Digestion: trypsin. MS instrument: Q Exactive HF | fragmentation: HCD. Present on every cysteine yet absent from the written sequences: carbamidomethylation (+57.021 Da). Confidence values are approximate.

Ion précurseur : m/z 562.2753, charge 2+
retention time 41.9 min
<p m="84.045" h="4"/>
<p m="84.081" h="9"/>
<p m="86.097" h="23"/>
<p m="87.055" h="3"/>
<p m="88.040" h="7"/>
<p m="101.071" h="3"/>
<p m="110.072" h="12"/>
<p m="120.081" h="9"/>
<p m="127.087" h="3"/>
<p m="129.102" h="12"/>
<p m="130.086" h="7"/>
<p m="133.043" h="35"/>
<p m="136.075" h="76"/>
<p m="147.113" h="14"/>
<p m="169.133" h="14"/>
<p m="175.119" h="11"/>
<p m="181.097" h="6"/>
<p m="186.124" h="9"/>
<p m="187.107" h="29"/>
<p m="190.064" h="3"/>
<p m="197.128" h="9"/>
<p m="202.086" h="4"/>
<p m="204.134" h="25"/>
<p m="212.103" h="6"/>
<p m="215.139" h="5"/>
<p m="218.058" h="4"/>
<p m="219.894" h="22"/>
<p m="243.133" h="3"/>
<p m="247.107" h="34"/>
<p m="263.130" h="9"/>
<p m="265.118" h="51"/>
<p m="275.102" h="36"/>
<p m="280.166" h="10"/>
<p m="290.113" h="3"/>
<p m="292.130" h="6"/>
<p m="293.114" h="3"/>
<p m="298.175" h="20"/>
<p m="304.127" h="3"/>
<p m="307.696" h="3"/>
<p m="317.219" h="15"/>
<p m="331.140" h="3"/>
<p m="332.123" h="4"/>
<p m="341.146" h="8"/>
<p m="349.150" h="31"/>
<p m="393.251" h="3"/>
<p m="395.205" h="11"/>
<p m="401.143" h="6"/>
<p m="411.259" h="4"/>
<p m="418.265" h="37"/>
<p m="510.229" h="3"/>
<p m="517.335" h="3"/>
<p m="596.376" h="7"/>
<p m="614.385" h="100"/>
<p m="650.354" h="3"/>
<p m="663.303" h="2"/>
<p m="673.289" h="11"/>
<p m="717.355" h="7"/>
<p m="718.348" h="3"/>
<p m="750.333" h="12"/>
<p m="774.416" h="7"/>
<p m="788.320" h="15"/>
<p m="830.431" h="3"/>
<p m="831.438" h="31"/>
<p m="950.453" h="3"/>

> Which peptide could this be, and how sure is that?
EYGCPVTLGK
Probability: 0.99
Other contenders: none

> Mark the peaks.
mz,ion
614.385,y6
136.075,imm Y
265.118,a2
418.265,y4
275.102,b2-H2O
133.043,imm C(cam)
831.438,y8
187.107,y2-NH3
204.134,y2
86.097,imm L/I
298.175,int(PVT)
317.219,y3
169.133,int(PV-CO)
147.113,y1
129.102,y1-H2O
280.166,int(PVT-H2O)
197.128,int(PV)
84.081,imm K-NH3
186.124,y2-H2O
596.376,y6-H2O
130.086,y1-NH3
774.416,y7
215.139,int(TL)
218.058,int(GC)
84.045,imm E-H2O
332.123,b3-H2O
411.259,int(PVTL)
307.696,y6 2+
190.064,int(GC-CO)
293.114,b2
517.335,y5

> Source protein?
Elongation factor G, mitochondrial (mEFG1, Q9VM33), residues 505 to 514.

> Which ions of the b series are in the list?
b2.